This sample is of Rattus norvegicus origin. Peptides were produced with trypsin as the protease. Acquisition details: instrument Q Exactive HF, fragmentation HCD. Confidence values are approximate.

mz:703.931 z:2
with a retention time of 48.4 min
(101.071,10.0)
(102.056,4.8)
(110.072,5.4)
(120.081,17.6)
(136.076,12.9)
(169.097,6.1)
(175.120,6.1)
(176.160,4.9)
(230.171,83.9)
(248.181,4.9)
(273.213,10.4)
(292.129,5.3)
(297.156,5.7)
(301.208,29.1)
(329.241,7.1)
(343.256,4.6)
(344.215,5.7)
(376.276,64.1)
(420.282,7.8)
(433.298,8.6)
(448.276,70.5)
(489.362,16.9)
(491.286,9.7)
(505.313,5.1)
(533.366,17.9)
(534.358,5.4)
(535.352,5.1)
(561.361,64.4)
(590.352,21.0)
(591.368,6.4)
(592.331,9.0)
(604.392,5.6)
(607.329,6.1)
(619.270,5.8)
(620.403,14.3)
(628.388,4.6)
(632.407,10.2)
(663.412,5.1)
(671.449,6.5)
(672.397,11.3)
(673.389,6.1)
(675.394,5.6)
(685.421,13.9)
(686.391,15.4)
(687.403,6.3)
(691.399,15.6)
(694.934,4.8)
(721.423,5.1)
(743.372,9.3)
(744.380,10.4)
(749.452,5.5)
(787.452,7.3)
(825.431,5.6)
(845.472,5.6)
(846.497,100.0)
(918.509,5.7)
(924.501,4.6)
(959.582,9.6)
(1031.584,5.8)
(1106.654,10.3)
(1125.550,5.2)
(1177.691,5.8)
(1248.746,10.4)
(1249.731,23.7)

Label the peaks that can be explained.
102.056: Imm-E | 120.081: Imm-F | 230.171: tag ion | 273.213: a(1) | 301.208: b(1) | 376.276: y(1) | 420.282: a(2) | 448.276: b(2) | 489.362: y(2) | 533.366: a(3) | 561.361: b(3) | 620.403: y(3) | 749.452: y(4) | 787.452: b(5) | 846.497: y(5) | 959.582: y(6) | 1031.584: b(7) | 1106.654: y(7)

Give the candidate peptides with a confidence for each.
(tmt)-AFIPEMLK(tmt) (secure, 99%)

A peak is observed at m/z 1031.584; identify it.
What appears at m/z 1031.584 is b(7), namely the first 7 residues (AFIPEML), charge 1+.

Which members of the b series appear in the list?
b1, b2, b3, b5 and b7.

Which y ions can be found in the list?
y1, y2, y3, y4, y5, y6 and y7.